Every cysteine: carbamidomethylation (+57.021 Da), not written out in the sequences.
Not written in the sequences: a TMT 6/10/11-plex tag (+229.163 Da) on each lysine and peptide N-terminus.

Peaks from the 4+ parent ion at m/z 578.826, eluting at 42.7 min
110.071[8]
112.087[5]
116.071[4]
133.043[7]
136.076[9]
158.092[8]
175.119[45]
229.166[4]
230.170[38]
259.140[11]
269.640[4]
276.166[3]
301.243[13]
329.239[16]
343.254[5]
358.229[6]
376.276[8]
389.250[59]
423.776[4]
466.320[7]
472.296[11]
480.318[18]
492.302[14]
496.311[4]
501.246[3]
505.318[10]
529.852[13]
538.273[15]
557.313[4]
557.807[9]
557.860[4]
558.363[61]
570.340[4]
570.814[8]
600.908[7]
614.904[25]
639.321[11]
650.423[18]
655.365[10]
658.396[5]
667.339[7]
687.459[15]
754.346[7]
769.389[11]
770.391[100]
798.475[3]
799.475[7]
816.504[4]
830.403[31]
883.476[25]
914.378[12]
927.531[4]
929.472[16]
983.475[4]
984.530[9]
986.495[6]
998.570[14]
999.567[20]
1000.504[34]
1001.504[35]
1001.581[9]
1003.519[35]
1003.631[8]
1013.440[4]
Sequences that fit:
  KTTGLVGLAVCDTPHER | secure
Monoisotopic mass: 2311.2724 Da
Intensity explained: 33%
Backbone bonds with an ion: 11 of 16
From protein: NADH dehydrogenase [ubiquinone] 1 alpha subcomplex subunit 5 (Ndufa5, Q9CPP6)
Protein's organism: Mus musculus
Precursor neutral mass: 2311.275 Da
Marked peaks:
110.071  immonium H
112.087  immonium R-NH3
133.043  immonium C(cam)
158.092  y1-NH3
175.119  y1
230.170  tag ion
269.640  y4 2+
423.776  b4 2+
480.318  b5 2+
529.852  b6 2+
538.273  y4
558.363  b7 2+
614.904  b8 2+
639.321  y5
650.423  b9 2+
754.346  y6
914.378  y7
927.531  b14-H2O 2+
1013.440  y8

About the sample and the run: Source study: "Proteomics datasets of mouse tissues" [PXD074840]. organism=Mus musculus. Sample conditions: strain: C57BL/6N; sex: male and female mixed in TMT set. Enzymatic digestion was performed using trypsin. Fragmentation by HCD; spectra measured on Orbitrap Exploris 240.